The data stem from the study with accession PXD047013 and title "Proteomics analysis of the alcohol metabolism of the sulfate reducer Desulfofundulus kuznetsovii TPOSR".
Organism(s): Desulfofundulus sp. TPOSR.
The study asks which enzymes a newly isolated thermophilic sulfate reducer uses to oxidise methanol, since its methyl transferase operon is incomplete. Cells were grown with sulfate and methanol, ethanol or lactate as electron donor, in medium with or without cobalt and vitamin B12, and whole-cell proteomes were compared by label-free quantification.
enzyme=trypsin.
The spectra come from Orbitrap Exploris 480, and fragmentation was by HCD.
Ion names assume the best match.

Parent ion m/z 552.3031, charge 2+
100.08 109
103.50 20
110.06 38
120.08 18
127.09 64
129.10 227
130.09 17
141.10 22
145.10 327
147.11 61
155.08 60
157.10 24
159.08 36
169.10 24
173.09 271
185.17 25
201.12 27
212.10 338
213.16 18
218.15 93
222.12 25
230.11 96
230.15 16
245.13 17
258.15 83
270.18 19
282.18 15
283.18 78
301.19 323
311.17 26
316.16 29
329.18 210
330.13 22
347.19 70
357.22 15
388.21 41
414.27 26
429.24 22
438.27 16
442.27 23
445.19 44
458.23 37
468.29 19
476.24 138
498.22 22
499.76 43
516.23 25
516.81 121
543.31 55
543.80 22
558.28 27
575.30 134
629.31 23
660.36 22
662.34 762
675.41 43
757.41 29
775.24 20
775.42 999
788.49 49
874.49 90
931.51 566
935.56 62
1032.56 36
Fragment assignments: y1 +K (147.11) | y2 +A (218.15) | y3 +E (347.19) | y4 +E (476.24) | y5 +V (575.30) | y6 +S (662.34) | y7 +I (775.42) | y7^2 (388.21) | y8 +V (874.49) | y9 +G (931.51) | y10 +T (1032.56) | b2 +AT (173.09) | b3 +G (230.11) | b4 +V (329.18) | b5 +I (442.27) | b8 +SVE (757.41) | y1-H2O (129.10) | y1-NH3 (130.09) | y2-NH3 (201.12) | y4-H2O (458.23) | y5-NH3 (558.28) | y8-NH3^2 (429.24) | b2-H2O (155.08) | b3-H2O (212.10) | b4-H2O (311.17) | a2 (145.10) | a4 (301.19) | a5 (414.27) | internal GV (157.10) | internal TG (159.08) | internal VI-CO (185.17) | internal VI (213.16) | internal TGV (258.15) | internal GVI (270.18) | internal EEA (330.13) | internal GVIS (357.22) | internal SVEE (445.19)
Candidate: ATGVISVEEAK
Reliability: 99%
Mods: none; Monoisotopic mass: 1102.5870 Da; Share of listed intensity explained: 84%; Bond coverage: 10 of 10